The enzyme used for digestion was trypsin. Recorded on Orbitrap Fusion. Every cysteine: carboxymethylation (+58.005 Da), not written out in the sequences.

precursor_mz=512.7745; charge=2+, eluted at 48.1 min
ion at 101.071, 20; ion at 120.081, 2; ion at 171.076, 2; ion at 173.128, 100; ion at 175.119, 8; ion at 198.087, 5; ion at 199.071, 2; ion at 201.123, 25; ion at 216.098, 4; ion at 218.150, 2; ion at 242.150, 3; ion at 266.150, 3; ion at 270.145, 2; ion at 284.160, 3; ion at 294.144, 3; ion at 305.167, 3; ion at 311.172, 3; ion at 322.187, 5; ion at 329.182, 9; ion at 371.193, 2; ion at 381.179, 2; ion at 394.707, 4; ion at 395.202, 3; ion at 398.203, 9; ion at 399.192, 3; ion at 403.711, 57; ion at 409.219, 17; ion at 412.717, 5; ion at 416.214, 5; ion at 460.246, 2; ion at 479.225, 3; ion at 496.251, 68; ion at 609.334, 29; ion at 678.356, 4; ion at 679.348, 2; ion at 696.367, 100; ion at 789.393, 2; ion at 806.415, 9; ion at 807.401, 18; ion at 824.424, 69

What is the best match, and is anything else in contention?
SLQSISSFR
Confidence: 0.99
Could also be: n/a

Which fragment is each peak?
696.367: y6+ | 173.128: a2+ | 824.424: y7+ | 496.251: y4+ | 403.711: y7-H2O++ | 609.334: y5+ | 201.123: b2+ | 101.071: imm Q | 807.401: y7-NH3+ | 409.219: y3+ | 398.203: b4-H2O+ | 806.415: y7-H2O+ | 329.182: b3+ | 175.119: y1+ | 322.187: y2+ | 412.717: y7++ | 416.214: b4+ | 198.087: internal QS-H2O | 216.098: internal QS | 678.356: y6-H2O+ | 311.172: b3-H2O+ | 242.150: internal LQ | 479.225: y4-NH3+ | 120.081: imm F

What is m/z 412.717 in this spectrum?
The peak at m/z 412.717 comes from y7++, that is, the last 7 residues (QSISSFR), charge 2+.

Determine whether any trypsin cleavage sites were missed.
None were missed.